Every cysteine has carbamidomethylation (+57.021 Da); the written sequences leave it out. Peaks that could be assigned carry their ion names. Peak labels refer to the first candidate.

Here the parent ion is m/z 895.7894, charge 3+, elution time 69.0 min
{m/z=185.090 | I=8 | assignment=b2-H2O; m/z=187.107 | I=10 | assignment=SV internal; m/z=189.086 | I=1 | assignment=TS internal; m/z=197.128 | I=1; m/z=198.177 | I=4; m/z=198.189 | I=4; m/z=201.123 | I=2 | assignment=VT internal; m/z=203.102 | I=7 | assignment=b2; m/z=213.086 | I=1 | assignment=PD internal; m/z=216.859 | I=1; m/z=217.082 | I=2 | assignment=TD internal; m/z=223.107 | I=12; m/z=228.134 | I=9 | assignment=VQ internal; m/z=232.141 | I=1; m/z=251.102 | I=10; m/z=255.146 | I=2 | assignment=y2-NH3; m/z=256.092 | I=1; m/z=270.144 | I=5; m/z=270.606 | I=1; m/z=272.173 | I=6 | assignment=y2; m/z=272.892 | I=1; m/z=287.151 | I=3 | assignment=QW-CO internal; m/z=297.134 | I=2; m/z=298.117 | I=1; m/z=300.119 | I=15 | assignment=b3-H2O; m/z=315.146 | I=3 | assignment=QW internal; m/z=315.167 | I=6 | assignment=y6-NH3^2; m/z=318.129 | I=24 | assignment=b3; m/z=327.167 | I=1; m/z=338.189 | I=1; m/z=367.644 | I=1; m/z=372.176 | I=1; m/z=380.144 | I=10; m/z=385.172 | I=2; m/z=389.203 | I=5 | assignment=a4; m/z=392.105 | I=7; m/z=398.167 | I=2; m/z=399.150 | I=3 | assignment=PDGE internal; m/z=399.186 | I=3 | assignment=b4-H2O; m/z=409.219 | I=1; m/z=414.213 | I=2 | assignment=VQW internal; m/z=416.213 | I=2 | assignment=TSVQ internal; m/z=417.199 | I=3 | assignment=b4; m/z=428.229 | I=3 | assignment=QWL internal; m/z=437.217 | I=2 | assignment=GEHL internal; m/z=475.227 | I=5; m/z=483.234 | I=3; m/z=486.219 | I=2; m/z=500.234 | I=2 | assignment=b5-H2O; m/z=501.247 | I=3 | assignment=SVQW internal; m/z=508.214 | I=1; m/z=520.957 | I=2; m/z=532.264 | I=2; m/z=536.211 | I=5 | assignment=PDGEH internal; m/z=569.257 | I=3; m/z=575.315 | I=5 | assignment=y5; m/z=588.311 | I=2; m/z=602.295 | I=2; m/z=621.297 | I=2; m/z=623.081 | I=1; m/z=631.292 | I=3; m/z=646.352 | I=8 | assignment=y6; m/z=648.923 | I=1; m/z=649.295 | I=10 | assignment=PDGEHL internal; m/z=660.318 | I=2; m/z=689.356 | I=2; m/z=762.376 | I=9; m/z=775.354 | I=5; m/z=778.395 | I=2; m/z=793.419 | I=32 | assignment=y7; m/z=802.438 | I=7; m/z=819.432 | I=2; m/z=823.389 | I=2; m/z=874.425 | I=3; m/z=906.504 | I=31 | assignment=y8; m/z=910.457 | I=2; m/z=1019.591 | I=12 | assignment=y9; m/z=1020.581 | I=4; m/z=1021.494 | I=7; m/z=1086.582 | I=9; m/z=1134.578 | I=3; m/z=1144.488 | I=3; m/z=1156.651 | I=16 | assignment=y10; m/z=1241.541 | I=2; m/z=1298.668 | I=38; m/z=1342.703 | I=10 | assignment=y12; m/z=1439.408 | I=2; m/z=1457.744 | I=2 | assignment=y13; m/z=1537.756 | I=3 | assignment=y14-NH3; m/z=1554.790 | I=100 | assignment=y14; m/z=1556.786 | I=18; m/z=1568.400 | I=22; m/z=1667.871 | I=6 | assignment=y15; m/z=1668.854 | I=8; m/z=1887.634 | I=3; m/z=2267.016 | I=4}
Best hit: TTDVTSVQWLPDGEHLIFATTTPR (prob. 99%)
Modifications: none
Explained intensity: 58%
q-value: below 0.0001
Precursor neutral mass: 2684.346 Da

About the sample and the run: The sample was obtained from Schistosoma mansoni. Sample details: material: esophageal fragment; time: adult, 45 days after mouse infection. Proteolysis: trypsin.